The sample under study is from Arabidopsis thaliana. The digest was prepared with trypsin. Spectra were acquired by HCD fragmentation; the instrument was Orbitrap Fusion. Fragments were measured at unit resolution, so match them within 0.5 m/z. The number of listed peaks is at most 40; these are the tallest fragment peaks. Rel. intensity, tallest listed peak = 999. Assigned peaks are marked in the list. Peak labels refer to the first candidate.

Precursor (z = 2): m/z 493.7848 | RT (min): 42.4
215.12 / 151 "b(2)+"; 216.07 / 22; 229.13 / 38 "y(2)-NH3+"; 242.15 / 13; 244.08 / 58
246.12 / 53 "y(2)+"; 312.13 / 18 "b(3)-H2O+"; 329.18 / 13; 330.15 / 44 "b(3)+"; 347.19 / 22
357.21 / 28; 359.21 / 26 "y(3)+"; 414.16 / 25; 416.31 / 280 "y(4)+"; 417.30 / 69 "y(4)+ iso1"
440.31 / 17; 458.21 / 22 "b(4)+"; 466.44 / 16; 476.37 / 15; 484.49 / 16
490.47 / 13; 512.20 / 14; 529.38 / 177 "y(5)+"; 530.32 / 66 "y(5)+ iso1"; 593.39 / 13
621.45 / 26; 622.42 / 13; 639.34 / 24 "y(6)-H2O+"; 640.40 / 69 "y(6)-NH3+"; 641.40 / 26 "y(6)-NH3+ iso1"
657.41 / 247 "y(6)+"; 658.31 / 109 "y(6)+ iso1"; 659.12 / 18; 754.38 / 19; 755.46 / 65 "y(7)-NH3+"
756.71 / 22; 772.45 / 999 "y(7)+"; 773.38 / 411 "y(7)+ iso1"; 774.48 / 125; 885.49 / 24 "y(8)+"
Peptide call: TIDQLGIAR - 99%
Formula: C42H75N13O14; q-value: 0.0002; Specificity: one end was not made by the enzyme; Residues the ladder does not order: A8-R9